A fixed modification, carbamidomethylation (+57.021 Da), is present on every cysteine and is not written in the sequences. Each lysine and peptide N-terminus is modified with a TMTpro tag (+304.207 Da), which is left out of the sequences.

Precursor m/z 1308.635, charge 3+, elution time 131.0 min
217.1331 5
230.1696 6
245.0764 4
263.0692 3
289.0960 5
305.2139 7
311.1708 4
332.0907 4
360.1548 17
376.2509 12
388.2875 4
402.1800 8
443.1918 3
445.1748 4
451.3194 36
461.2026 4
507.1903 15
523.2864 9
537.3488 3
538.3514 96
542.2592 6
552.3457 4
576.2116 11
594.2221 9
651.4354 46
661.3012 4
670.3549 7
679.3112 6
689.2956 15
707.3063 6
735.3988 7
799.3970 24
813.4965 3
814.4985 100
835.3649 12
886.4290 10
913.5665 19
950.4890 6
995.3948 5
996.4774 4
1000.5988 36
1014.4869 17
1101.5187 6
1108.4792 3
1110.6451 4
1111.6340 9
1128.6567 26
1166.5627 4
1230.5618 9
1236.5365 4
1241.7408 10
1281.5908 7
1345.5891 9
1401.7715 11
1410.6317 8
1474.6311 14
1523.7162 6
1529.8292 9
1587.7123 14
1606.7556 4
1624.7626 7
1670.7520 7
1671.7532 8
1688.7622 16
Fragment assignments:
  451.32 y1
  538.35 y2
  651.44 y3
  814.50 y4
  913.57 y5
  1000.60 y6
  1128.66 y7
  1241.74 y8
  1401.77 y9
  1529.83 y10
  376.25 b1
  523.29 b2
  670.35 b3
  799.40 b4
  886.43 b5
  1014.49 b6
  1101.52 b7
  1230.56 b8
  1345.59 b9
  1474.63 b10
  1587.71 b11
  1688.76 b12
  1110.65 y7-H2O
  1111.63 y7-NH3
  735.40 b4-CH4SO
  950.49 b6-CH4SO
  996.48 b6-H2O
  1166.56 b8-CH4SO
  1281.59 b9-CH4SO
  1410.63 b10-CH4SO
  1523.72 b11-CH4SO
  1624.76 b12-CH4SO
  1670.75 b12-H2O
  245.08 internal-ED
  263.07 internal-DM[Oxidation]
  289.10 internal-QC
  360.15 internal-PFD
  402.18 internal-IQC
  461.20 internal-TPFD
  507.19 internal-PFDM[Oxidation]
  594.22 internal-PFDM[Oxidation]S
  707.31 internal-PFDM[Oxidation]SI
  305.21 tag ion
  1671.75 b12-H2O iso1
Candidates, best first:
#1 AM[Oxidation]FESQSEDELTPFDM[Oxidation]SIQCIQSVYISK [very high, 99%]
PTMs: oxidation on M2 and oxidation on M16 | Molecular formula: C158[13C]14H269N35[15N]4O58S3 | Calculated mass: 3922.8812 Da | Matched intensity: 86% | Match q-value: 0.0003 | Protein's organism: Homo sapiens | Precursor neutral mass: 3922.883 Da | Residues the ladder does not order: P13-I18

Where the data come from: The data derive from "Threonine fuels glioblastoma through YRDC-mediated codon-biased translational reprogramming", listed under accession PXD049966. This one is from Homo sapiens. Sample conditions: strain: GSC456; material: glioblastoma stem cells; health: glioblastoma; fraction: 04. Digestion: trypsin. Recorded with HCD fragmentation (instrument: Orbitrap Fusion Lumos).